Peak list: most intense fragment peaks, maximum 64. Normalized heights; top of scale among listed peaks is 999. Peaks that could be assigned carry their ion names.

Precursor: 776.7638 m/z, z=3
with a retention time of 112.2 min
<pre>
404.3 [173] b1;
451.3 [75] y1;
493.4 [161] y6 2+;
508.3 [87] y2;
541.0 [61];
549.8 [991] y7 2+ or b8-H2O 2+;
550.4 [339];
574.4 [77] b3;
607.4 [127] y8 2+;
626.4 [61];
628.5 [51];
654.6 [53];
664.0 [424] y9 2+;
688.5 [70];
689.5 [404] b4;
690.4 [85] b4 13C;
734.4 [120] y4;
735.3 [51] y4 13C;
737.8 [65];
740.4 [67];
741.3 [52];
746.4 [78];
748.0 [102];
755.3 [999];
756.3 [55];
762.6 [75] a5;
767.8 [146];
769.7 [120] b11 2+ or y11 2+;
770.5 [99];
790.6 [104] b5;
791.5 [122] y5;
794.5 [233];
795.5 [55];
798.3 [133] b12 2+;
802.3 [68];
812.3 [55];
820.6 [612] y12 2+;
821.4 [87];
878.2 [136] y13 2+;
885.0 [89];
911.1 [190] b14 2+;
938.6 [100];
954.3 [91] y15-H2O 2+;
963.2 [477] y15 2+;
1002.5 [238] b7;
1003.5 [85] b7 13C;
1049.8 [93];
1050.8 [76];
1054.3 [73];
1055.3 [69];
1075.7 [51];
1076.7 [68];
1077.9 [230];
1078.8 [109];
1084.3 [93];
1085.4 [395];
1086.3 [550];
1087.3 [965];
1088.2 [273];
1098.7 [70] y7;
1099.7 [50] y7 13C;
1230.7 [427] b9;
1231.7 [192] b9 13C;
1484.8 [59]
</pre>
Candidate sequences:
1. (tmtpro)-VGIDTPDIDIH(cam)GPEGK(tmtpro)	0.75
Measured neutral mass: 2327.270 Da

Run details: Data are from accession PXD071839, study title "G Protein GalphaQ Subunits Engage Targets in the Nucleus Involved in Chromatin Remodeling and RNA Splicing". Species: Homo sapiens. Sample details: strain: HEK293A; material: cells; extract: streptavidin pulldown of biotinylated proteins; multiplexed conditions: Galphaq(Q209L)-TurboID, Galphaq(wild type)-TurboID, TurboID-CaaX control. The proteins underwent trypsin digestion. Peptides were fragmented with CID and the spectra were recorded on Orbitrap Fusion. Fragment tolerance: 0.5 m/z.